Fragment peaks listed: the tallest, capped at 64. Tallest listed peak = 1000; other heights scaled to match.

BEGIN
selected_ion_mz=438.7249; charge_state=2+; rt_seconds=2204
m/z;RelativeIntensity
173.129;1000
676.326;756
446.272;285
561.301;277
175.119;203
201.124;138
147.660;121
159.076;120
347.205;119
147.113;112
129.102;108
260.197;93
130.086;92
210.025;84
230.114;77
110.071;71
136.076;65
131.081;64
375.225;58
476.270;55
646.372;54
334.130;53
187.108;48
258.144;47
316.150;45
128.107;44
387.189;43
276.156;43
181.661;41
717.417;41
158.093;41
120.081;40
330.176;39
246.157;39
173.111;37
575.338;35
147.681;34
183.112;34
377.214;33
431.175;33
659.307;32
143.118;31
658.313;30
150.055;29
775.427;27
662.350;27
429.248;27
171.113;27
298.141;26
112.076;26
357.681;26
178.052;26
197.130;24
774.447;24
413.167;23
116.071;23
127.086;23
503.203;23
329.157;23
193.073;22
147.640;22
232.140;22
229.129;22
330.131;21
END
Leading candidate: SLDDVTAR (confident)
PTMs: none
Elemental formula: C35H61N11O15
Theoretical neutral mass: 875.4349 Da
Mass error: +0.4 ppm
Share of listed intensity explained: 61%
Neutral mass: 875.435 Da
Peak assignments: 175.119 [y1 +R] | 246.157 [y2 +A] | 347.205 [y3 +T] | 446.272 [y4 +V] | 561.301 [y5 +D] | 676.326 [y6 +D] | 201.124 [b2 +SL] | 316.150 [b3 +D] | 431.175 [b4 +D] | 158.093 [y1-NH3] | 229.129 [y2-NH3] | 330.176 [y3-NH3] | 429.248 [y4-NH3] | 658.313 [y6-H2O] | 659.307 [y6-NH3] | 183.112 [b2-H2O] | 298.141 [b3-H2O] | 413.167 [b4-H2O] | 173.129 [a2] | 330.131 [internal DDV] | 387.189 [internal DVTA]
Looks chimeric with: TGAAVTDIK (2+, m/z 438.25): 147.113 [y1] | 159.076 [b2] | 230.114 [b3] | 260.197 [y2] | 375.225 [y3] | 476.270 [y4] | 575.338 [y5] | 717.417 [y7]

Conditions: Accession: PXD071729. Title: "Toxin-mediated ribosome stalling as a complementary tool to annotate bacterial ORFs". This sample is of Mycobacterium tuberculosis H37Rv origin. Protein cleavage by trypsin. Acquisition instrument: Orbitrap Eclipse.